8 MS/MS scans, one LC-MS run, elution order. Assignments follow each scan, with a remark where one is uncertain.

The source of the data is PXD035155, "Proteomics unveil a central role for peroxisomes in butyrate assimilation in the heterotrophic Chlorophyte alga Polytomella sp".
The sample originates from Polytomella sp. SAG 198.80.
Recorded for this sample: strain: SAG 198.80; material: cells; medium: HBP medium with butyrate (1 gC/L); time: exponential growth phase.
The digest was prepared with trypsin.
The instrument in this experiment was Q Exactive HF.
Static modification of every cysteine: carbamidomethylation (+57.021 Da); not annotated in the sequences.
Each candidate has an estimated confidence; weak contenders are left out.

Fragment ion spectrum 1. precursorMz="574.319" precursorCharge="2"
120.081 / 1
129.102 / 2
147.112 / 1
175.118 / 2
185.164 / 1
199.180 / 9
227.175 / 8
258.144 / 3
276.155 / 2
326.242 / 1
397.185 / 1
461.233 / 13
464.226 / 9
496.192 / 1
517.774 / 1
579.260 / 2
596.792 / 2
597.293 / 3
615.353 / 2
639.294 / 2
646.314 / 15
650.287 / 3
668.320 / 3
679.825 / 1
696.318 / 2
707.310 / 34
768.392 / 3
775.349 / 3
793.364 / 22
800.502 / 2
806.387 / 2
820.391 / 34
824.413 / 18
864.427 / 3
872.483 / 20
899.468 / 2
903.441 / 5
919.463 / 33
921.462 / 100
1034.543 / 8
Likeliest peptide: ILPGVAALDEK + a sodium ion in place of a proton (+21.982 Da) (site open)
Assignment confidence: very likely
Measured neutral mass: 1146.623 Da
Annotated peaks: 147.11 = y1 | 276.16 = y2 | 668.32 = y6 | 824.41 = y8 | 921.46 = y9 | 461.23 = y9(2+) | 1034.54 = y10 | 517.77 = y10(2+) | 227.18 = b2 | 872.48 = b9 | 129.10 = y1-H2O | 258.14 = y2-H2O | 806.39 = y8-H2O | 903.44 = y9-H2O | 199.18 = a2

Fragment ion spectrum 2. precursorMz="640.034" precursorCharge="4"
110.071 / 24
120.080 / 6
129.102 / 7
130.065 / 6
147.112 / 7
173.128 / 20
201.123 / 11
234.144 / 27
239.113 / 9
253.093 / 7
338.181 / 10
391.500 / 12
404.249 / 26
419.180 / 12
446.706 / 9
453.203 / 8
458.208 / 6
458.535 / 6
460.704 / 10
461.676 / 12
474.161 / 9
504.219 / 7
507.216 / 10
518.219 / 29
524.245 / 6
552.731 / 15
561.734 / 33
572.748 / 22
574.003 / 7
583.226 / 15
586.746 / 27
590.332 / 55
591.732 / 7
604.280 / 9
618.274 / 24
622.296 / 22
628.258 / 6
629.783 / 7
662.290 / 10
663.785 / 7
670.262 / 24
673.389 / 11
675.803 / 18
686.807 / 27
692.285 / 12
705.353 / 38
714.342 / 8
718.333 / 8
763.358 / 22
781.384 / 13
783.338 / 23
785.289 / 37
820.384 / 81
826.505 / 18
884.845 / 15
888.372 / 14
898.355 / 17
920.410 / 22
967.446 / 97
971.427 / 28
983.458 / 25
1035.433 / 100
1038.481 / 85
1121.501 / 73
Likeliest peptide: VTHN[+0.9840]GLCHSDLHM[+15.9949]AFDDWGISK
Assignment confidence: very likely
Backbone bonds with an ion: 17 of 21; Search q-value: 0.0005; Measured neutral mass: 2556.107 Da; Order not fixed by the main ion series: V1-T2, G5-C7, G19-I20
Annotated peaks: 147.11 = y1 | 234.14 = y2 | 404.25 = y4 | 590.33 = y5 | 705.35 = y6 | 820.38 = y7 | 967.45 = y8 | 1038.48 = y9 | 718.33 = y12(2+) | 201.12 = b2 | 338.18 = b3 | 453.20 = b4 | 783.34 = b7 | 920.41 = b8 | 460.70 = b8(2+) | 504.22 = b9(2+) | 561.73 = b10(2+) | 618.27 = b11(2+) | 686.81 = b12(2+) | 458.21 = b12(3+) | 507.22 = b13(3+) | 129.10 = y1-H2O | 552.73 = b10-H2O(2+) | 173.13 = a2 | 239.11 = internal-TH | 253.09 = internal-HN[+0.9840] | 474.16 = internal-DDWG | 110.07 = Imm-H | 120.08 = Imm-F

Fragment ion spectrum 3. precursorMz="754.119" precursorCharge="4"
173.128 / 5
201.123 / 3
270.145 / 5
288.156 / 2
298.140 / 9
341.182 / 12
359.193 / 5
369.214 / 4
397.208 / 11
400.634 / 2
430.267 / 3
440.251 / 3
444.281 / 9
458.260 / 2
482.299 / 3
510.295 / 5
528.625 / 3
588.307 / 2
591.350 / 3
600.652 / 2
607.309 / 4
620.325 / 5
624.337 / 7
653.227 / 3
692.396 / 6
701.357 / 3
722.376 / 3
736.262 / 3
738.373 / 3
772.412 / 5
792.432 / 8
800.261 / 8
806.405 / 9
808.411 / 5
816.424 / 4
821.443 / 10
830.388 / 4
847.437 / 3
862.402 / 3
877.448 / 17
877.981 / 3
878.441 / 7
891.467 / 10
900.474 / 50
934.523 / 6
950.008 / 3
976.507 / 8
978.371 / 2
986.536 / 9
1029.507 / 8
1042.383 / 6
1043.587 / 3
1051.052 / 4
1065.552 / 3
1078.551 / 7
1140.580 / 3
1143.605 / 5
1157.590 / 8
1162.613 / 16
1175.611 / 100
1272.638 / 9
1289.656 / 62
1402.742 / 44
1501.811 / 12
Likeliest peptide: KDM[+31.9898]MDM[+15.9949]LEFAGLHGVKPMIETFPLSK
Assignment confidence: long shot
Lower-ranked matches: KDMM[+31.9898]DM[+15.9949]LEFAGLHGVKPMIETFPLSK - long shot
Positional isomers that this scan does not fully resolve.
Measured neutral mass: 3012.447 Da
Annotated peaks, assuming the first: 444.28 = y4 | 591.35 = y5 | 692.40 = y6 | 821.44 = y7 | 934.52 = y8 | 1065.55 = y9 | 1162.61 = y10 | 792.43 = y14(2+) | 528.63 = y14(3+) | 986.54 = y18(2+) | 1051.05 = y19(2+) | 653.23 = b5 | 800.26 = b6 | 400.63 = b6(2+) | 1042.38 = b8 | 736.26 = b6-CH4SO

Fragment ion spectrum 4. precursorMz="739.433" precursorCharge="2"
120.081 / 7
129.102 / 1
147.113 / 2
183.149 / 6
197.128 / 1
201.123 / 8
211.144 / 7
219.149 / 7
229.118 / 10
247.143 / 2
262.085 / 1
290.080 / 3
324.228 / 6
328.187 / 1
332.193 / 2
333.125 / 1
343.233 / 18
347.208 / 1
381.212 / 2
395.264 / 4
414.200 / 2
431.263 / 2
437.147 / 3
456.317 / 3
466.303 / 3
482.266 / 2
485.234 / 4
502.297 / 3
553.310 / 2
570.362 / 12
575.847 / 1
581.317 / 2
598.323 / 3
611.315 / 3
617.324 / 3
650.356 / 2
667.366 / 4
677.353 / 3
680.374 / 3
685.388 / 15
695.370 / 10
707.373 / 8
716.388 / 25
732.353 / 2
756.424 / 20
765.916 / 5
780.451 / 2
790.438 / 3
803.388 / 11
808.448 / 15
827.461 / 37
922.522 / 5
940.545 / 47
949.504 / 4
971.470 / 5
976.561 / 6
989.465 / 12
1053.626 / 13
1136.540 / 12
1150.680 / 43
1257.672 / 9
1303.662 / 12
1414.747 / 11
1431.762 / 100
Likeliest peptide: DLVPLLAAN[+0.9840]NIPVK
Assignment confidence: very likely
Backbone bonds with an ion: 11 of 13; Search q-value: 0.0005; Measured neutral mass: 1476.851 Da; Order not fixed by the main ion series: D1-L2, P12-V13
Annotated peaks: 147.11 = y1 | 343.23 = y3 | 456.32 = y4 | 570.36 = y5 | 685.39 = y6 | 756.42 = y7 | 827.46 = y8 | 940.55 = y9 | 1053.63 = y10 | 1150.68 = y11 | 575.85 = y11(2+) | 229.12 = b2 | 328.19 = b3 | 129.10 = y1-H2O | 201.12 = a2 | 324.23 = internal-PLL | 395.26 = internal-PLLA | 414.20 = internal-AN[+0.9840]NI | 466.30 = internal-PLLAA

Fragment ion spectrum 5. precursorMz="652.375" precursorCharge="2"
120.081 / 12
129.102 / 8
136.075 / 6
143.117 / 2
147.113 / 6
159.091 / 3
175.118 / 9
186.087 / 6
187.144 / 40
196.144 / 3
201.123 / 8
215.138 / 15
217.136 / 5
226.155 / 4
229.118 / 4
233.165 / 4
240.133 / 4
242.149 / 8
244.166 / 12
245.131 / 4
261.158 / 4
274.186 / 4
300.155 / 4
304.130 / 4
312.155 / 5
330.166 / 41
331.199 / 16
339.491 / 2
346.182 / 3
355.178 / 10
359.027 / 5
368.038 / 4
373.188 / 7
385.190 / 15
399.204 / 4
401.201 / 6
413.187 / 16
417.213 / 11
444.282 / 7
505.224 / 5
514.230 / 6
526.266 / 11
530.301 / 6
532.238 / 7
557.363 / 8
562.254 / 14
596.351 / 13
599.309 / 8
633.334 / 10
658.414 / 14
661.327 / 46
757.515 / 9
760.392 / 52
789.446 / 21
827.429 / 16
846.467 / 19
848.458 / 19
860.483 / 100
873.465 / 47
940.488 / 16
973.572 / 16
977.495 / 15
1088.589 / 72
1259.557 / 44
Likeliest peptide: TLDIAMTLLSPK isolated at M+1
Assignment confidence: near certain
Backbone bonds with an ion: 10 of 11; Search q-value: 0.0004; Measured neutral mass: 1302.735 Da (M+1 peak); Order not fixed by the main ion series: T1-L2
Annotated peaks: 147.11 = y1 | 244.17 = y2 | 331.20 = y3 | 444.28 = y4 | 557.36 = y5 | 658.41 = y6 | 789.45 = y7 | 860.48 = y8 | 973.57 = y9 | 1088.59 = y10 | 215.14 = b2 | 330.17 = b3 | 129.10 = y1-H2O | 226.16 = y2-H2O | 312.16 = b3-H2O | 187.14 = a2 | 201.12 = internal-LS | 229.12 = internal-LD | 300.16 = internal-DIA | 304.13 = internal-AMT | 346.18 = internal-MTL | 417.21 = internal-IAMT

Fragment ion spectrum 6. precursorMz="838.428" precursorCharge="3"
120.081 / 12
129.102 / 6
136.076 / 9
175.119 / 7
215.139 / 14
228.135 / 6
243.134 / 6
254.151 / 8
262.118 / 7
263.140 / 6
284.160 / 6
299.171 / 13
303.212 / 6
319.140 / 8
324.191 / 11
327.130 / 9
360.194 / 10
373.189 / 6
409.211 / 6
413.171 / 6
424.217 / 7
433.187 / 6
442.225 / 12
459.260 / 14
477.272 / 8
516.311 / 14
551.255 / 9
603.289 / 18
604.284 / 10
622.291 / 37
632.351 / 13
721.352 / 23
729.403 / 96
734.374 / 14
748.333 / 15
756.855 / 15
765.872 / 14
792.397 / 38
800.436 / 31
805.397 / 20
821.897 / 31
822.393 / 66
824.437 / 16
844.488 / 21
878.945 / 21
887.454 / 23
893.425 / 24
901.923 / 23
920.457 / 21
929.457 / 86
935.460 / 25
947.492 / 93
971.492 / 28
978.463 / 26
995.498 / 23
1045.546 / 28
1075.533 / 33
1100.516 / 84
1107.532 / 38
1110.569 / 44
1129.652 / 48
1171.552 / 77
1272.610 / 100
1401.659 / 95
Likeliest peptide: TSIGTIANLLQETAGNHAVATW[+31.9898]GR
Assignment confidence: very likely
Backbone bonds with an ion: 12 of 23; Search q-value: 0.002; Measured neutral mass: 2512.262 Da; Order not fixed by the main ion series: T1-A7, N8-L9, L10-Q11, G15-N16, T21-G23
Annotated peaks: 175.12 = y1 | 551.26 = y4 | 622.29 = y5 | 721.35 = y6 | 792.40 = y7 | 929.46 = y8 | 1100.52 = y10 | 1171.55 = y11 | 1272.61 = y12 | 1401.66 = y13 | 821.90 = y15(2+) | 935.46 = y17(2+) | 433.19 = y3-NH3 | 604.28 = y5-H2O | 284.16 = b3-H2O | 442.23 = b5-H2O | 215.14 = internal-TI | 228.14 = internal-NL | 299.17 = internal-IAN

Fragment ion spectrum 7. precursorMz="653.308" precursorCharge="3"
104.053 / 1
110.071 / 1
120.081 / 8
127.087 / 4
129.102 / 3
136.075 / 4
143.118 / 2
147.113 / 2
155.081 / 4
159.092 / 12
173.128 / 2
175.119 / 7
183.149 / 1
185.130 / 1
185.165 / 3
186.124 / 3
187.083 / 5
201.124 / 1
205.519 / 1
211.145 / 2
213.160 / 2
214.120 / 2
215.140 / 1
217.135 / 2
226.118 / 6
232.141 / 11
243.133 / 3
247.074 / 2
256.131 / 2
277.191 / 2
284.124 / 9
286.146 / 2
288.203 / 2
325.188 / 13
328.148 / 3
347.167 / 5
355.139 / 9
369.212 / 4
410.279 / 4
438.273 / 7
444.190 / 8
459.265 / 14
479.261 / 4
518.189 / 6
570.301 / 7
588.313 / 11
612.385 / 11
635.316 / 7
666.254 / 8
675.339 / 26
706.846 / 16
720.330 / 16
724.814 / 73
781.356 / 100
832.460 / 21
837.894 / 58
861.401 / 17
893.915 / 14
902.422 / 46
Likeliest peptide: GPELLTMWFGESEANVR + a sodium ion in place of a proton (+21.982 Da) (site open)
Assignment confidence: very likely
Measured neutral mass: 1956.902 Da
Annotated peaks: 175.12 = y1 | 459.27 = y4 | 588.31 = y5 | 675.34 = y6 | 724.81 = y12(2+) | 781.36 = y13(2+) | 837.89 = y14(2+) | 902.42 = y15(2+) | 155.08 = b2 | 284.12 = b3 | 570.30 = y5-H2O | 286.15 = y5-NH3(2+) | 893.92 = y15-NH3(2+) | 127.09 = a2 | 256.13 = a3 | 186.12 = internal-NV-CO | 214.12 = internal-NV | 215.14 = internal-LT | 243.13 = internal-EL | 104.05 = Imm-M | 120.08 = Imm-F | 159.09 = Imm-W

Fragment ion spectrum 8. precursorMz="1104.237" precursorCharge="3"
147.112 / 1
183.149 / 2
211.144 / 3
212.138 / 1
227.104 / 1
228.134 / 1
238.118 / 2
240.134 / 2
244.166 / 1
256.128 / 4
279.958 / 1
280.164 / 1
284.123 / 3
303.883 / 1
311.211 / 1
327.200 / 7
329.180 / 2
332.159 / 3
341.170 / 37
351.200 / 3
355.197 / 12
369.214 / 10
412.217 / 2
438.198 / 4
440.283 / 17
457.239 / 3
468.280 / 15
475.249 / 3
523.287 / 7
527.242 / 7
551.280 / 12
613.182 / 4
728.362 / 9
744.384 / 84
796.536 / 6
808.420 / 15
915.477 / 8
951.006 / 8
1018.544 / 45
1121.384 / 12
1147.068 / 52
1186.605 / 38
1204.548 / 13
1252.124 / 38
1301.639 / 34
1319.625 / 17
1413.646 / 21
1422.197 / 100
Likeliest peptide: LPSAVPGGEPIPEGLLWLLM[+15.9949]TNQVPTAEQAK with a potassium ion in place of a proton (+37.956 Da) (unlocalised)
Assignment confidence: long shot
Measured neutral mass: 3309.689 Da
Annotated peaks: 147.11 = y1 | 475.25 = y4 | 744.38 = y7 | 1186.61 = y11 | 1147.07 = y20(2+) | 1252.12 = y22(2+) | 1422.20 = y26(2+) | 211.14 = b2 | 369.21 = b4 | 468.28 = b5 | 808.42 = b9 | 1018.54 = b11 | 329.18 = y3-NH3 | 457.24 = y4-H2O | 280.16 = b3-H2O | 351.20 = b4-H2O | 183.15 = a2 | 440.28 = a5 | 227.10 = internal-EP | 228.13 = internal-QV | 238.12 = internal-PSA-H2O | 256.13 = internal-PSA | 284.12 = internal-GEP | 355.20 = internal-PSAV | 438.20 = internal-PGGEP | 527.24 = internal-PTAEQ | 551.28 = internal-PGGEPI